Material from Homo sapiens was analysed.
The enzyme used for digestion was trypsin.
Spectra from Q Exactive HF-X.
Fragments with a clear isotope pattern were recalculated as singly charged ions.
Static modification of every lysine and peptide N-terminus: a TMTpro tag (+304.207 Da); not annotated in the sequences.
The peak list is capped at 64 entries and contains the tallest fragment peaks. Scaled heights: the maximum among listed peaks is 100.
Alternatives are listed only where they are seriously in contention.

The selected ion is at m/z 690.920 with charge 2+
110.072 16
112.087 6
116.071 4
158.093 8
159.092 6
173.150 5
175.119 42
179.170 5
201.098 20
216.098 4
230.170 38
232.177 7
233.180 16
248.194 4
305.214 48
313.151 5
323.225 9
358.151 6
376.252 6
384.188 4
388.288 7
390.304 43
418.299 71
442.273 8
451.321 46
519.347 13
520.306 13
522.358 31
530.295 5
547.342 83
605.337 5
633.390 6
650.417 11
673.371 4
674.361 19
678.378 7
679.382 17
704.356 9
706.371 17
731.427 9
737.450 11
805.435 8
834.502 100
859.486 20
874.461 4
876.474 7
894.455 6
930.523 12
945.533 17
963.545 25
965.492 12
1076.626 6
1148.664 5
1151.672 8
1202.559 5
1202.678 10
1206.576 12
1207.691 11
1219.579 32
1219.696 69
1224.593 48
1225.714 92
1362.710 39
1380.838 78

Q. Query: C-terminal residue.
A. K (lysine).

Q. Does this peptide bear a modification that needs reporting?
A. Negative.

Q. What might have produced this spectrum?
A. IEPSQAK (prob. 99%)

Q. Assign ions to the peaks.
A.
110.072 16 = ?
112.087 6 = ?
116.071 4 = ?
158.093 8 = ?
159.092 6 = ?
173.150 5 = ?
175.119 42 = ?
179.170 5 = ?
201.098 20 = ?
216.098 4 = ?
230.170 38 = ?
232.177 7 = ?
233.180 16 = ?
248.194 4 = ?
305.214 48 = cleaved tag
313.151 5 = internal-PSQ
323.225 9 = ?
358.151 6 = ?
376.252 6 = ?
384.188 4 = internal-PSQA
388.288 7 = ?
390.304 43 = a1
418.299 71 = b1
442.273 8 = ?
451.321 46 = y1
519.347 13 = a2
520.306 13 = ?
522.358 31 = y2
530.295 5 = ?
547.342 83 = b2
605.337 5 = ?
633.390 6 = y3-NH3
650.417 11 = y3
673.371 4 = ?
674.361 19 = ?
678.378 7 = ?
679.382 17 = ?
704.356 9 = ?
706.371 17 = ?
731.427 9 = b4
737.450 11 = y4
805.435 8 = ?
834.502 100 = y5
859.486 20 = b5
874.461 4 = ?
876.474 7 = ?
894.455 6 = ?
930.523 12 = b6
945.533 17 = y6-H2O
963.545 25 = y6
965.492 12 = ?
1076.626 6 = ?
1148.664 5 = ?
1151.672 8 = ?
1202.559 5 = ?
1202.678 10 = ?
1206.576 12 = ?
1207.691 11 = ?
1219.579 32 = ?
1219.696 69 = ?
1224.593 48 = ?
1225.714 92 = ?
1362.710 39 = ?
1380.838 78 = precursor

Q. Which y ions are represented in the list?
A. y1, y2, y3, y4, y5 and y6.

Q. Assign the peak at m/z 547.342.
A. The signal at m/z 547.342 is annotated b2: the first 2 residues (IE), charge 1+.